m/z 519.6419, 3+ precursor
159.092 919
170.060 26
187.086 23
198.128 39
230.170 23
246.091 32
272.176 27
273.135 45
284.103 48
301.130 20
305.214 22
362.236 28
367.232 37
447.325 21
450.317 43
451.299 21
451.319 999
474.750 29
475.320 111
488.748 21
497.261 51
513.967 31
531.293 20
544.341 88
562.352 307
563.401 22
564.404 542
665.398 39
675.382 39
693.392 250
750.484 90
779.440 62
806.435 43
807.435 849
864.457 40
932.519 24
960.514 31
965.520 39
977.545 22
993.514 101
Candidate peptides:
- [TMTpro]-GLSMNWLK[TMTpro] | 0.99
PTMs: a TMTpro tag on the N-terminus and a TMTpro tag on K8
Molecular formula: C59[13C]14H119N13[15N]4O17S
Precursor error: -0.2 ppm
Taxon: Mus musculus
Marked peaks: [(451.319, "y(1) +K[TMTpro]"), (564.404, "y(2) +L"), (750.484, "y(3) +W"), (362.236, "b(1) +[TMTpro]-G"), (475.320, "b(2) +L"), (562.352, "b(3) +S"), (693.392, "b(4) +M"), (807.435, "b(5) +N"), (993.514, "b(6) +W"), (367.232, "y(3)-NH3²⁺"), (544.341, "b(3)-H2O"), (675.382, "b(4)-H2O"), (447.325, "a(2)"), (665.398, "a(4)"), (779.440, "a(5)"), (965.520, "a(6)"), (513.967, "precursor-NH3³⁺"), (246.091, "int MN"), (273.135, "int NW-CO"), (301.130, "int NW"), (159.092, "imm. W"), (305.214, "tag ion")]

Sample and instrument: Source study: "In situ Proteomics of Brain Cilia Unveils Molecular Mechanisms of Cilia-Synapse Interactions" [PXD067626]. Organism(s): Mus musculus. Conditions of this sample: extract: streptavidin-enriched biotinylated proteins; fraction: fraction 11. Proteins were proteolysed with trypsin. Fragmented by HCD.